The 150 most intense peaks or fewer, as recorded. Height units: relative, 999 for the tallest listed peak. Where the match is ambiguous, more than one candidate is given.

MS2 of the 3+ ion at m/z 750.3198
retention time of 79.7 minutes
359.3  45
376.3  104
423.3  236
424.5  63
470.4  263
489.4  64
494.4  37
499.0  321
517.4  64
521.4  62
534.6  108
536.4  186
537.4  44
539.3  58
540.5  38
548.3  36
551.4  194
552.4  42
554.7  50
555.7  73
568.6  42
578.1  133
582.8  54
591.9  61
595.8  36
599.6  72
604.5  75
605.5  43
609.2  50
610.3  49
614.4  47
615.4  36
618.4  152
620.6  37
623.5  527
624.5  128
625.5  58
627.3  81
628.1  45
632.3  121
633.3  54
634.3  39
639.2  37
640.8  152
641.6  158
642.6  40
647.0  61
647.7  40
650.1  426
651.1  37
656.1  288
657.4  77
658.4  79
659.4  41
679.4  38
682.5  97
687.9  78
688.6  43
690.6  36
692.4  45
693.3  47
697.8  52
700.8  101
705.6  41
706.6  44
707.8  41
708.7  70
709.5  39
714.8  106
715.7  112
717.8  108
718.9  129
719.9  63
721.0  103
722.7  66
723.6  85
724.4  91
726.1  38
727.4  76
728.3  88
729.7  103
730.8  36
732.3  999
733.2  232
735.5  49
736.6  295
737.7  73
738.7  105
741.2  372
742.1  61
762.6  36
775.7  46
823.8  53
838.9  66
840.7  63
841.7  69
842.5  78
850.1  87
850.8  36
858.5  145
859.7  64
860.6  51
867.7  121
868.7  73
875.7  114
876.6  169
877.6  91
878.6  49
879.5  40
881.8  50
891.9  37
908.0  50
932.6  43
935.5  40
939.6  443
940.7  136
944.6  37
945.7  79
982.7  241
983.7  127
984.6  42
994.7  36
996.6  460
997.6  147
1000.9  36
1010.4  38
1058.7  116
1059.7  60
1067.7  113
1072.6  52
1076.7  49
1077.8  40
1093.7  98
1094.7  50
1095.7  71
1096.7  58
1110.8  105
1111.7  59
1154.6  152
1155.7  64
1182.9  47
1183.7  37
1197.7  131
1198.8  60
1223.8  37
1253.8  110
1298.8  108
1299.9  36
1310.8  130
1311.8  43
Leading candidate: KEDSC[Propionamide]QLGYSAGPC[Carbamidomethyl]MGMTSR (0.30)
What each peak is:
  996.6 y9 or y18²⁺
  939.6 y8
  499.0 y9²⁺
  656.1 b12²⁺
  470.4 y8²⁺
  551.4 y5
  618.4 b11-H2O²⁺
  1154.6 y11
  858.5 b7-NH3
  940.7 y8 M+1
  578.1 y11²⁺
  1310.8 b12
  875.7 b7
  1067.7 y10
  1253.8 b11
  534.6 y10²⁺
  682.5 y6
  850.1 b15²⁺
  627.3 b11²⁺
  842.5 y7
  1095.7 b9
  1155.7 y11 M+1
  1096.7 b9 M+1
  1311.8 b12 M+1
  932.6 b8
  552.4 y5 M+1
  494.4 y4
  762.6 b6

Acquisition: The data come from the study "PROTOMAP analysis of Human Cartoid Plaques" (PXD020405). The sample was obtained from Homo sapiens. Experimental condition: material: carotid atherosclerotic plaque tissue; clinical group: carotid atherosclerosis; method: SDS-PAGE in-gel tryptic digest, label-free LC-MS/MS; fraction: gel band 4. Proteolysis was carried out with trypsin. Peptides were fragmented with CID. Low-resolution MS/MS; allow 0.5 m/z on fragment masses.